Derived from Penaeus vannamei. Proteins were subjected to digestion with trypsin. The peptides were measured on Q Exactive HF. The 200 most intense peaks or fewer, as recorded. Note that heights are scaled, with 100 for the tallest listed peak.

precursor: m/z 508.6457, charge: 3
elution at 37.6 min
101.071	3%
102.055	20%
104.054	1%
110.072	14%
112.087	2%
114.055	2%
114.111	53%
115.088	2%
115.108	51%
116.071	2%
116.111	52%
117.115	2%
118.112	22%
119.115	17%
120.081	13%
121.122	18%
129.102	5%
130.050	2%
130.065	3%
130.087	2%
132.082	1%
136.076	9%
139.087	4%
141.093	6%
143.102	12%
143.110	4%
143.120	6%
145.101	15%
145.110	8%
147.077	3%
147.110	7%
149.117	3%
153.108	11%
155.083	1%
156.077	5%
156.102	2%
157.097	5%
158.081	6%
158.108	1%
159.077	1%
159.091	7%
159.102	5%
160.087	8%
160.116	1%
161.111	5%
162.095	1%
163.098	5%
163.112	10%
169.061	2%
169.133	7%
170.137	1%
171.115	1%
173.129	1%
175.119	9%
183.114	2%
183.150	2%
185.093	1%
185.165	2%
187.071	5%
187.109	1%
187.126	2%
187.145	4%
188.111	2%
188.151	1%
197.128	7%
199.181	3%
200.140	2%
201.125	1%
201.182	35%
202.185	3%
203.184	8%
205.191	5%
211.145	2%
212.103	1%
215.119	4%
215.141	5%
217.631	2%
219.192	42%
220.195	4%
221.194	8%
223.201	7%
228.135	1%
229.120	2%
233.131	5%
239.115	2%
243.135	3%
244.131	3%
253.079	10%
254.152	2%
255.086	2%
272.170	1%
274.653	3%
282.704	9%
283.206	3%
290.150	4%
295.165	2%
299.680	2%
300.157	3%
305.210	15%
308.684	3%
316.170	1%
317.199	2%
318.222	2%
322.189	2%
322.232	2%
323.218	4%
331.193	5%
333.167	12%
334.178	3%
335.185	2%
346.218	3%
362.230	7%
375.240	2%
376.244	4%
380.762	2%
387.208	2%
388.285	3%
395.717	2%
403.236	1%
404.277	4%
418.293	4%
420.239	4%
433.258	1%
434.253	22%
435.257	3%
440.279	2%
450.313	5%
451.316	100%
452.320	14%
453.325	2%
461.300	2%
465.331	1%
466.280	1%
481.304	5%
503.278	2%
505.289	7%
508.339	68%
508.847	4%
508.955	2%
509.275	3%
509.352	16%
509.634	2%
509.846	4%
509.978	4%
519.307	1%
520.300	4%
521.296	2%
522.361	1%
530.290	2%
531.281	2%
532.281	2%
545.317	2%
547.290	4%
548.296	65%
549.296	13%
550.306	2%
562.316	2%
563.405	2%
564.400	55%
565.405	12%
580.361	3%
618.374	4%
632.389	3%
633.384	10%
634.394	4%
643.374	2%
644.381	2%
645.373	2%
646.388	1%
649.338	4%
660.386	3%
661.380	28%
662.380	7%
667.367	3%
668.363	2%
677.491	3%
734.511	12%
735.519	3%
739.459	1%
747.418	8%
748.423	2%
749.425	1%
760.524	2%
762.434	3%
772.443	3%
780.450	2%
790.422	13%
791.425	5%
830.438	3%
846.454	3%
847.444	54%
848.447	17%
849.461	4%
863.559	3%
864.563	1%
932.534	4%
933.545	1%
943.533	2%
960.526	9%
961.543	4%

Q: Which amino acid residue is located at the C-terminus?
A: K = lysine.

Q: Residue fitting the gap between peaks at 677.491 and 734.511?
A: Gap 57.020: glycine (G), residue mass 57.021.

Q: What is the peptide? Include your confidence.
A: [+304.2054]-ENIEGIIK[+304.2054]
Posterior probability: 0.99

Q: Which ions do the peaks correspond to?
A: 451.32 y1; 564.40 y2; 282.70 y2++; 677.49 y3; 734.51 y4; 434.25 b1; 548.30 b2; 661.38 b3; 790.42 b4; 847.44 b5; 960.53 b6; 530.29 b2-H2O; 643.37 b3-H2O; 520.30 a2; 633.38 a3; 932.53 a6; 159.08 int EG-CO; 169.06 int EG-H2O; 187.07 int EG; 200.14 int NI-CO; 228.14 int NI; 243.14 int IE; 300.16 int IEG; 102.06 immonium E; 305.21 tag ion; 114.11 tag reporter; 115.11 tag reporter; 116.11 tag reporter; 117.12 tag reporter; 118.11 tag reporter; 119.12 tag reporter; 121.12 tag reporter; 283.21 y2++ isotope; 435.26 b1 isotope; 452.32 y1 isotope; 453.33 y1 2nd isotope; 549.30 b2 isotope; 565.41 y2 isotope; 662.38 b3 isotope; 735.52 y4 isotope; 791.43 b4 isotope; 848.45 b5 isotope; 933.55 a6 isotope

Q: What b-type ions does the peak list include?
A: b1, b2, b3, b4, b5 and b6.